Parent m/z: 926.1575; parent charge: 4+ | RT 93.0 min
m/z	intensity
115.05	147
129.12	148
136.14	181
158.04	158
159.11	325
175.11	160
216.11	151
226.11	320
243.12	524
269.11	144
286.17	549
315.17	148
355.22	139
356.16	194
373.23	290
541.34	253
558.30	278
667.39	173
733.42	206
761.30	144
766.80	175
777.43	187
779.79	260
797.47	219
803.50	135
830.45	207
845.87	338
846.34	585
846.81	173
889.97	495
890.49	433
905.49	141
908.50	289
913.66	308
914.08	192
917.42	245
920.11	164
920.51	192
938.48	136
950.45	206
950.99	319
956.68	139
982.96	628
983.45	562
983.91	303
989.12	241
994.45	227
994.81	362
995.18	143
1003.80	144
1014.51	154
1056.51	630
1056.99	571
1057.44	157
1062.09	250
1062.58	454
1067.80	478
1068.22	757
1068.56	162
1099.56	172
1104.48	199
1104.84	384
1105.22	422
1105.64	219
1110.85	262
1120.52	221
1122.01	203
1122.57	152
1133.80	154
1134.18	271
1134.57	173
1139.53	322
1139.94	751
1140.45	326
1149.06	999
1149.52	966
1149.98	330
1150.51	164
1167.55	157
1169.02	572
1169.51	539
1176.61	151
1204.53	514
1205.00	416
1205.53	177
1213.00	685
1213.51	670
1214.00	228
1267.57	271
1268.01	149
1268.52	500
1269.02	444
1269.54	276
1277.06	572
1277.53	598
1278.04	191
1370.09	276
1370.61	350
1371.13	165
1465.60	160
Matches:
- [Carbamyl]-NQSQGYNQWQQGQFWGQKPWSQHYHQGYY (65%)
Neutral mass: 3700.601 Da
Peaks accounted for:
136.14,Y immonium
158.04,b1+
159.11,W immonium
269.11,b2-NH3+
286.17,b2+
355.22,b3-H2O+
356.16,b3-NH3+
373.23,b3+
558.30,b5+
667.39,y5+
733.42,y11++
797.47,y12++
830.45,y6+
889.97,y14++
914.08,y21+++
950.45,y7-NH3+ or y22-H2O+++
956.68,y22+++
982.96,y15++
994.81,y23+++
1056.51,y16++
1120.52,y17++
1139.53,y27+++
1149.06,y18++
1149.52,b9+
1167.55,b19++
1213.00,y19++
1277.06,y20++
1370.61,y21++
1465.60,y11+

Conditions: The analysed material came from Homo sapiens. The digest was prepared with trypsin. How were the spectra acquired? On Orbitrap Fusion Lumos, using HCD. Fragment tolerance: 0.5 m/z.